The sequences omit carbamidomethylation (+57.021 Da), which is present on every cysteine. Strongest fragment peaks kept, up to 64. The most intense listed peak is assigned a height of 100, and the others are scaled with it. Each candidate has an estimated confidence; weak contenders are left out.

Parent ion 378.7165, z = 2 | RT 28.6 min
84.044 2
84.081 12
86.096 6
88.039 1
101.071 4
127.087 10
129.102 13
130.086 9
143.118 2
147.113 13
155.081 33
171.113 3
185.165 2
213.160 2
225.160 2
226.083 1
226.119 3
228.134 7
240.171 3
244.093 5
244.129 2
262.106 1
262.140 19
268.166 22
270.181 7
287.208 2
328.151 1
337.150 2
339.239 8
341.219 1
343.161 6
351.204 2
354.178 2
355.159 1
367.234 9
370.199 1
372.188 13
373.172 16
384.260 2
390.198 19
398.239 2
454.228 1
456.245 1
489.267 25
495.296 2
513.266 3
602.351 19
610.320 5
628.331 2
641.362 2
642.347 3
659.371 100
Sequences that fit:
#1 PGLVQDK (prob. 0.99)
Formula: C33H57N9O11; Theoretical neutral mass: 755.4178 Da; Cleavages seen: 6 of 6; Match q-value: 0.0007; Protein match: BPI fold-containing family A member 1 (A0A5F5PKG3); Position in protein: 209-215; Precursor neutral mass: 755.418 Da; Cleavage: one end was not made by the enzyme; Order taken from the database: none
Ion assignments: 84.044 imm(Q-NH3), 84.081 imm(K-NH3), 86.096 imm(L/I), 88.039 imm(D), 101.071 imm(Q), 127.087 a2+, 129.102 y1-H2O+, 130.086 y1-NH3+, 143.118 internal GL-CO, 147.113 y1+, 155.081 b2+, 171.113 internal GL, 185.165 internal LV-CO, 213.160 internal LV, 228.134 internal VQ, 240.171 a3+, 244.093 internal QD, 244.129 y2-H2O+, 262.140 y2+, 268.166 b3+, 270.181 internal GLV, 339.239 a4+, 341.219 internal LVQ, 343.161 internal VQD, 367.234 b4+, 370.199 precursor-NH3++, 372.188 y3-H2O+, 373.172 y3-NH3+, 390.198 y3+, 398.239 internal GLVQ, 456.245 internal LVQD, 489.267 y4+, 495.296 b5+, 602.351 y5+, 610.320 b6+, 641.362 y6-H2O+, 642.347 y6-NH3+, 659.371 y6+

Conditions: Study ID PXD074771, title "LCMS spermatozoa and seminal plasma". Source species: Equus caballus. Proteolysis was carried out with trypsin. Instrument = Q Exactive HF; fragmentation = HCD.